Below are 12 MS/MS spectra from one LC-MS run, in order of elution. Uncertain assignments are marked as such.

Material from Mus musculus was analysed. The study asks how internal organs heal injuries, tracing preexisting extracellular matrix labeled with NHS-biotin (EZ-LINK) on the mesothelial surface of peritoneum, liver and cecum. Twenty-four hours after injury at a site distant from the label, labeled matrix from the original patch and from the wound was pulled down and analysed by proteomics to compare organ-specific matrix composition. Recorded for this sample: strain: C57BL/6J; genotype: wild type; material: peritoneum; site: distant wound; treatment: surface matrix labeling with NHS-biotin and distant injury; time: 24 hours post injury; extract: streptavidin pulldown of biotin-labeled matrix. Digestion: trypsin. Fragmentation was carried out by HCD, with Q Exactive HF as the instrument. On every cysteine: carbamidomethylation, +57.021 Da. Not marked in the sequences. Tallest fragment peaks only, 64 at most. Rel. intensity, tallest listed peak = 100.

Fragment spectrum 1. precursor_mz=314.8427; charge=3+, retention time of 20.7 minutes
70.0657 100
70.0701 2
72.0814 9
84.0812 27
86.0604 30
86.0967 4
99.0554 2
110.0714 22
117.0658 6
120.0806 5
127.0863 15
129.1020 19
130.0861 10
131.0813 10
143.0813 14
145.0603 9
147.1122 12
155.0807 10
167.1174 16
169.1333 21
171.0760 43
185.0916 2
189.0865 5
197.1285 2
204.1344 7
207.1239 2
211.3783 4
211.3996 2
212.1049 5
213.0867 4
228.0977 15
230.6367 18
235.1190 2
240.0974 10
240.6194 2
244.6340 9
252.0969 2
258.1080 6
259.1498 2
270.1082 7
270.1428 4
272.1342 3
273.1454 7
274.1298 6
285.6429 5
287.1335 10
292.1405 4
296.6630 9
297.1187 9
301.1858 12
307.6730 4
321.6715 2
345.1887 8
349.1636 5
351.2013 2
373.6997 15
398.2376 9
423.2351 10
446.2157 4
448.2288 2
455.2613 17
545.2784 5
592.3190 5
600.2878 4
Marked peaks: 70.07 is Imm-P, 72.08 is Imm-V, 84.08 is Imm-K-NH3, 110.07 is Imm-H, 127.09 is int(GP-CO), 129.10 is y1-H2O, 130.09 is y1-NH3, 147.11 is y1, 155.08 is int(GP), 169.13 is a2, 197.13 is b2, 204.13 is y2, 207.12 is int(PH-CO), 235.12 is int(PH), 244.63 is b5^2, 273.15 is b6^2, 292.14 is int(GPH), 296.66 is y6^2, 301.19 is y3, 321.67 is b7^2, 345.19 is y7^2, 349.16 is int(GPHG), 351.20 is b4, 373.70 is y8^2, 398.24 is y4, 423.24 is y9^2, 455.26 is y5, 545.28 is b6, 592.32 is y6
Putative IDs:
1. PVGPHGPPGK | 99%
Molecular formula: C43H67N13O11; Protein: Collagen alpha-1(III) chain (Col3a1, P08121); Position in protein: 1140-1149; Protein's organism: Mus musculus; Neutral mass: 941.506 Da; Cleavage: one end was not made by the enzyme

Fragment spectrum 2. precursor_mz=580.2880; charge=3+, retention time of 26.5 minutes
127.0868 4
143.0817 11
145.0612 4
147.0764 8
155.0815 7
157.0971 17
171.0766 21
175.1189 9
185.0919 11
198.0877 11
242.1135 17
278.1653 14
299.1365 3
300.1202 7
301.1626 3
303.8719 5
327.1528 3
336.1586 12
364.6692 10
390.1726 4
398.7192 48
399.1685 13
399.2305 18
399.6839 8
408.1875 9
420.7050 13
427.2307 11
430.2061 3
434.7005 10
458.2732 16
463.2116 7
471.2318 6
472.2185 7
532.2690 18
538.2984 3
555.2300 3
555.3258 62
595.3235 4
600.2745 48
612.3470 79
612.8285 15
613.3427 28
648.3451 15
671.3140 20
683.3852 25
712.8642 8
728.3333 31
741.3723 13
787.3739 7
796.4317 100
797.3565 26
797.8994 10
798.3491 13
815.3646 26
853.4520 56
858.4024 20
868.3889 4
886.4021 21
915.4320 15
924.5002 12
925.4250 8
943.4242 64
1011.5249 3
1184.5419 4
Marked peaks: 127.09 is int(GP-CO), 143.08 is int(P[Oxidation]G-CO), 145.06 is int(GS), 155.08 is int(GP), 157.10 is int(P[Oxidation]A-CO), 171.08 is int(P[Oxidation]G), 175.12 is y1, 185.09 is int(P[Oxidation]A), 242.11 is int(AGP[Oxidation]), 278.17 is y5^2, 299.14 is int(GP[Oxidation]AG), 300.12 is int(P[Oxidation]GE), 301.16 is b3, 327.15 is b7-H2O^2, 336.16 is b7^2, 364.67 is b8^2, 398.72 is y8^2, 408.19 is b9^2, 427.23 is y9^2, 434.70 is b10-H2O^2, 458.27 is y4, 463.21 is b11-H2O^2, 471.23 is b5, 472.22 is b11^2, 538.30 is y5-NH3, 555.33 is y5, 595.32 is y6-NH3, 600.27 is b6, 612.35 is y6, 671.31 is b7, 683.39 is y7, 728.33 is b8, 787.37 is a9, 796.43 is y8, 797.36 is b9-H2O, 815.36 is b9, 853.45 is y9, 858.40 is a10, 868.39 is b10-H2O, 886.40 is b10, 915.43 is a11, 943.42 is b11, 1011.52 is y11
Putative IDs:
1. RGSP[Oxidation]GEAGSAGP[Oxidation]AGPP[Oxidation]GLR | 70%
Neutral mass: 1737.842 Da

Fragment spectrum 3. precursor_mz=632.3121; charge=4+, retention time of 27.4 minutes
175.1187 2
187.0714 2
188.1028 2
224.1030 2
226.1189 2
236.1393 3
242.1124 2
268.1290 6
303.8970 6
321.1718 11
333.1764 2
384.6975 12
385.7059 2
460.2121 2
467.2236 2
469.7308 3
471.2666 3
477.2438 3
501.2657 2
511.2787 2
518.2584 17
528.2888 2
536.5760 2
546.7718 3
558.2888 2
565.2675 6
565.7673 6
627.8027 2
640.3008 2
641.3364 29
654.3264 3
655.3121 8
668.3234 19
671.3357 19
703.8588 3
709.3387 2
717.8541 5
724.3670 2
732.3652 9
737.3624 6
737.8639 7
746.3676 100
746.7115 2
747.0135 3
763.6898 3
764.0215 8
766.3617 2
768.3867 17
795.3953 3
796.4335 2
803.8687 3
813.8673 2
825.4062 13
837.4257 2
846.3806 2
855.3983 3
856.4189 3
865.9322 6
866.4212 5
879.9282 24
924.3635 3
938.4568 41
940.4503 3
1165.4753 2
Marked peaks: 187.07 is int(GE), 226.12 is int(GPA), 268.13 is int(GPP[Oxidation]), 333.18 is y3, 384.70 is y8^2, 469.73 is y10^2, 501.27 is y5, 518.26 is y11^2, 546.77 is y12^2, 558.29 is y6, 655.31 is b7, 668.32 is b14^2, 671.34 is y7, 709.34 is b15-NH3^2, 717.85 is b15^2, 737.36 is b16-H2O^2, 737.86 is b16-H2O^2 iso1, 746.37 is b16^2, 768.39 is y8, 825.41 is y9, 879.93 is b19^2, 938.46 is y10
Putative IDs:
1. GPRGETGPAGRP[Oxidation]GEVGPP[Oxidation]GPP[Oxidation]GPAGEK | 35%
Neutral mass: 2525.219 Da

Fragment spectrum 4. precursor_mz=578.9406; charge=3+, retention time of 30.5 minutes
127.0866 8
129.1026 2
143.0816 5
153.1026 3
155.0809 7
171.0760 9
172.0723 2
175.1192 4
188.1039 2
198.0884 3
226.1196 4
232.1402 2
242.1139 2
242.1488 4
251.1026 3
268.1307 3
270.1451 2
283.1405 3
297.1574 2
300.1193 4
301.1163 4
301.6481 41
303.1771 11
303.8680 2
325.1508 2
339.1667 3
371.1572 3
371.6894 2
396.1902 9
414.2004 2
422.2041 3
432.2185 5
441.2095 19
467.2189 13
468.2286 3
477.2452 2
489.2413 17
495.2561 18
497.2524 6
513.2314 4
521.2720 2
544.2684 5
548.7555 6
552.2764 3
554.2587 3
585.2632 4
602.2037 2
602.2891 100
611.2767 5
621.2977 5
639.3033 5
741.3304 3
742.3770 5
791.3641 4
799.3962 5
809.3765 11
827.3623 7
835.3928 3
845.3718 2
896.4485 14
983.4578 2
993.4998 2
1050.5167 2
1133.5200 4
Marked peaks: 129.10 is y1-H2O, 172.07 is b2, 301.12 is b3, 371.69 is y8^2, 497.25 is y11^2, 544.27 is y6, 741.33 is b8, 742.38 is y8, 799.40 is y9, 896.45 is y10, 993.50 is y11, 1050.52 is y12
Putative IDs:
1. NGETGPQGPPGPTGPAGDK selected as M+1 | 90%
Molecular formula: C72H112N22O28; Protein: Collagen alpha-1(III) chain (Col3a1, P08121); Position in protein: 610-628; Protein's organism: Mus musculus; Neutral mass: 1733.800 Da (M+1 peak)

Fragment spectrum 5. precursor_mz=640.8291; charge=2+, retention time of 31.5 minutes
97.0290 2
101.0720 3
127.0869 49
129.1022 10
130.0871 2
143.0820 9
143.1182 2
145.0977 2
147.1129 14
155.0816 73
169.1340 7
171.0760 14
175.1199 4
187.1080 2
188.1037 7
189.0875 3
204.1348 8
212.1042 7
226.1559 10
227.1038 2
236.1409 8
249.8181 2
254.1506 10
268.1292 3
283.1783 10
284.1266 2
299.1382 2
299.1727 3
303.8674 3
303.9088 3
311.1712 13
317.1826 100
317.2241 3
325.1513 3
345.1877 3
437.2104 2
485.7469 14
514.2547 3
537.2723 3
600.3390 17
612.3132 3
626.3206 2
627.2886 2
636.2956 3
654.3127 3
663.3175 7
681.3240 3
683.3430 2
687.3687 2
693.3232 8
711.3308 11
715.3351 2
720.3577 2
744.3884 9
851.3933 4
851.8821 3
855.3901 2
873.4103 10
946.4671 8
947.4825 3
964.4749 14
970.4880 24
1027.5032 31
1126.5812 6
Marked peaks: 127.09 is a2, 129.10 is y1-H2O, 130.09 is y1-NH3, 143.08 is int(P[Oxidation]G-CO), 147.11 is y1, 155.08 is b2, 171.08 is int(P[Oxidation]G), 187.11 is y2-NH3, 204.13 is y2, 226.16 is a3, 227.10 is int(PE), 236.14 is b3-H2O, 254.15 is b3, 283.18 is a4, 284.13 is int(GPE), 299.17 is y3-H2O, 311.17 is b4, 317.18 is y3, 485.75 is y10^2, 514.25 is y11^2, 537.27 is b6, 600.34 is y6, 612.31 is y13^2, 663.32 is b8-H2O, 681.32 is b8, 687.37 is y7, 744.39 is y8, 851.39 is b10, 946.47 is b11-H2O, 964.47 is b11, 970.49 is y10, 1027.50 is y11, 1126.58 is y12
Putative IDs:
1. GPVGPEGSP[Oxidation]GIP[Oxidation]GK | 75%
Neutral mass: 1279.644 Da

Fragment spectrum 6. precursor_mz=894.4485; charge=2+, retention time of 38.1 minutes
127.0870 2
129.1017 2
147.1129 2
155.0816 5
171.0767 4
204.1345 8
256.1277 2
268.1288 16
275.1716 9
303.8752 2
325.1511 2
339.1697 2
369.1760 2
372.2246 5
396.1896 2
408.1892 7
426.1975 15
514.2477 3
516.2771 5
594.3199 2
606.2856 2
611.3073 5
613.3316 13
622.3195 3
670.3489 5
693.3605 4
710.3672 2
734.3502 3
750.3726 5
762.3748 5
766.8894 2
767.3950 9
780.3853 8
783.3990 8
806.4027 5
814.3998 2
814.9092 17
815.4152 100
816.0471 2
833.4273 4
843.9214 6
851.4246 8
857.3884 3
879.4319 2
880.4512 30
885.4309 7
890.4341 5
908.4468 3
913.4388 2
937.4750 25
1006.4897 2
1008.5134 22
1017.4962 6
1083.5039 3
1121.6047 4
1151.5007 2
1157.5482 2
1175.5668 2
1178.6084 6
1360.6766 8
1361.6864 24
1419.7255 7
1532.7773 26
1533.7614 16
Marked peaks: 127.09 is int(GP-CO), 129.10 is y1-H2O, 147.11 is y1, 155.08 is int(GP), 171.08 is int(P[Oxidation]G), 204.13 is y2, 256.13 is b3, 268.13 is int(GPP[Oxidation]), 275.17 is y3, 325.15 is int(GPP[Oxidation]G), 369.18 is b4, 408.19 is b5-H2O, 426.20 is b5, 516.28 is y6, 613.33 is y7, 670.35 is y8, 710.37 is y17^2, 762.37 is b9-H2O, 766.89 is y18^2, 780.39 is b9, 783.40 is y9, 806.40 is y19-H2O^2, 815.42 is y19^2, 843.92 is y20^2, 851.42 is b10, 880.45 is y10, 890.43 is b11-H2O, 908.45 is b11, 937.48 is y11, 1008.51 is y12, 1121.60 is y13, 1157.55 is b14-H2O, 1175.57 is b14, 1178.61 is y14, 1419.73 is y17, 1532.78 is y18
Putative IDs:
1. TGPP[Oxidation]GPSGIAGPP[Oxidation]GPP[Oxidation]GAAGK | 75%
Neutral mass: 1786.882 Da

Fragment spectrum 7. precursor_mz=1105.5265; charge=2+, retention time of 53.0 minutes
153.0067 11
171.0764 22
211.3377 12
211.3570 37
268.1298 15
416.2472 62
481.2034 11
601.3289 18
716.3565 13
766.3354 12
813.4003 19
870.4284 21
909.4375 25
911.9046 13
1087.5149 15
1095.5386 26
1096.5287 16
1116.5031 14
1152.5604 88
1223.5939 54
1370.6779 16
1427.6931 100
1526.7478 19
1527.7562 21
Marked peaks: 171.08 is int(P[Oxidation]G), 416.25 is y4, 601.33 is y6, 716.36 is y7, 766.34 is b9-NH3, 813.40 is y8, 870.43 is y9, 1095.54 is y11, 1096.53 is p-H2O^2, 1152.56 is y12, 1223.59 is y13, 1370.68 is y14, 1427.69 is y15, 1526.75 is y16, 1527.76 is y16 iso1
Putative IDs:
1. GENGPTGAVGFAGPQGPDGQP[Oxidation]GVK | 40%
Neutral mass: 2209.038 Da

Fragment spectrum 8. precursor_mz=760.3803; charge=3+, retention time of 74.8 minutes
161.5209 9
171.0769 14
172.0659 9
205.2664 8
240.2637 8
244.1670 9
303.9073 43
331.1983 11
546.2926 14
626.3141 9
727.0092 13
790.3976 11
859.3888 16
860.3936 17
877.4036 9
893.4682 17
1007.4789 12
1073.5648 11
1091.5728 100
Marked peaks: 244.17 is y2, 331.20 is y3, 546.29 is y10^2, 859.39 is b8-H2O, 860.39 is b8-NH3, 877.40 is b8, 893.47 is y8, 1073.56 is y10-H2O, 1091.57 is y10
Putative IDs:
1. QPVSTYNSFYPTSNVVYSPK selected as M+1 | 90%
Molecular formula: C105H152N24O33; Protein: Keratin-associated protein 15-1 (Krtap15-1, Q9QZU5); Position in protein: 21-40; Protein's organism: Mus musculus; Neutral mass: 2278.119 Da (M+1 peak)

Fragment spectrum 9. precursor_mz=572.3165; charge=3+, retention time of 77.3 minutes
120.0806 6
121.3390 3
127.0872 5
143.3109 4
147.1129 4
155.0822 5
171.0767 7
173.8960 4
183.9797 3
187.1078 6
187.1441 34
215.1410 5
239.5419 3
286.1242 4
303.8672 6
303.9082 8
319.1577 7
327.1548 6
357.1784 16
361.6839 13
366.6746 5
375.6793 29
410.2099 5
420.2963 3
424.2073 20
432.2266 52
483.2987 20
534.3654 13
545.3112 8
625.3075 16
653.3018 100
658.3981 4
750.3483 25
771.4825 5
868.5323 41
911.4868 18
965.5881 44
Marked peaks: 127.09 is int(GP-CO), 147.11 is y1, 155.08 is int(GP), 171.08 is int(P[Oxidation]G), 286.12 is int(PGM), 327.15 is b7^2, 366.67 is b8-H2O^2, 375.68 is b8^2, 424.21 is b9^2, 432.23 is y4, 483.30 is y9^2, 534.37 is int(PPLIL), 545.31 is y5, 625.31 is a7, 653.30 is b7, 658.40 is y6, 750.35 is b8, 771.48 is y7, 868.53 is y8, 965.59 is y9
Putative IDs:
1. GDRGPP[Oxidation]GPPPLILPGMK | 70%
Neutral mass: 1713.928 Da

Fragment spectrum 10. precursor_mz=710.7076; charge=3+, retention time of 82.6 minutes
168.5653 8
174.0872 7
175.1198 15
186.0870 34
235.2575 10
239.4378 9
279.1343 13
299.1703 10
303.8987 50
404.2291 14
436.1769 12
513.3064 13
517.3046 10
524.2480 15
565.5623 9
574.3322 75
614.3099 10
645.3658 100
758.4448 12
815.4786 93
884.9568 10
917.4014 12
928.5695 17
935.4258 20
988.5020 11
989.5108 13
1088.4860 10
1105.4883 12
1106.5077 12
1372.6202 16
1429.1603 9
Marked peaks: 175.12 is y1, 186.09 is int(QG), 299.17 is int(GIAG), 404.23 is y4, 513.31 is y11^2, 517.30 is y5, 524.25 is b6, 574.33 is y6, 645.37 is y7, 758.44 is y8, 815.48 is y9, 917.40 is b11-H2O, 928.57 is y10, 935.43 is b11, 988.50 is y22^2, 1088.49 is b13-NH3, 1105.49 is b13
Putative IDs:
1. GPP[Oxidation]GAQGPP[Oxidation]GSP[Oxidation]GPLGIAGLTGAR | 35%
Neutral mass: 2129.101 Da

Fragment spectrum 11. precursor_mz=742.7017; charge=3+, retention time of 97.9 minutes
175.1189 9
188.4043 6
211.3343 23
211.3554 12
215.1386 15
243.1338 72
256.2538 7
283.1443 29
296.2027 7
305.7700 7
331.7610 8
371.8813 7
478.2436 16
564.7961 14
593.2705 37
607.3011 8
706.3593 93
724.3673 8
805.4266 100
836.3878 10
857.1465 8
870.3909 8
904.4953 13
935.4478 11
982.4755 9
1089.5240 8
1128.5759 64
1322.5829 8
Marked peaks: 175.12 is y1, 215.14 is int(EL-CO), 243.13 is int(EL), 283.14 is a2, 478.24 is y4, 593.27 is y5, 706.36 is y6, 805.43 is y7, 836.39 is b7, 904.50 is y8, 935.45 is b8, 1322.58 is b12
Putative IDs:
1. FYEGPELVADSNVVLDTAMR | 90%
Molecular formula: C98H152N24O33S; Protein: Cartilage oligomeric matrix protein (Comp, Q9R0G6); Position in protein: 697-716; Protein's organism: Mus musculus; Neutral mass: 2225.083 Da

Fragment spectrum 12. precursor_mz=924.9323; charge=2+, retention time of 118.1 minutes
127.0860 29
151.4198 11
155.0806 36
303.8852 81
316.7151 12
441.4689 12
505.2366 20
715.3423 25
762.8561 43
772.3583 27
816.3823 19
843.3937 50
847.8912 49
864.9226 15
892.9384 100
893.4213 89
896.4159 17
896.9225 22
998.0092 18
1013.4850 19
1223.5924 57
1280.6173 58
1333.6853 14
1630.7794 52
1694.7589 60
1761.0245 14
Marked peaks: 127.09 is a2, 155.08 is b2, 505.24 is y5, 715.34 is y7, 762.86 is y16^2, 772.36 is y8, 843.39 is y9, 847.89 is y18^2, 896.42 is y19^2, 896.92 is y19^2 iso1, 1013.49 is y11, 1223.59 is y13, 1280.62 is y14, 1694.76 is y18
Putative IDs:
1. GPP[Oxidation]GP[Oxidation]MGPP[Oxidation]GLAGPP[Oxidation]GESGR | 35%
2. GPP[Oxidation]GPM[Oxidation]GPP[Oxidation]GLAGPP[Oxidation]GESGR | 30%
Positional isomers that this scan does not fully resolve.
Neutral mass: 1847.850 Da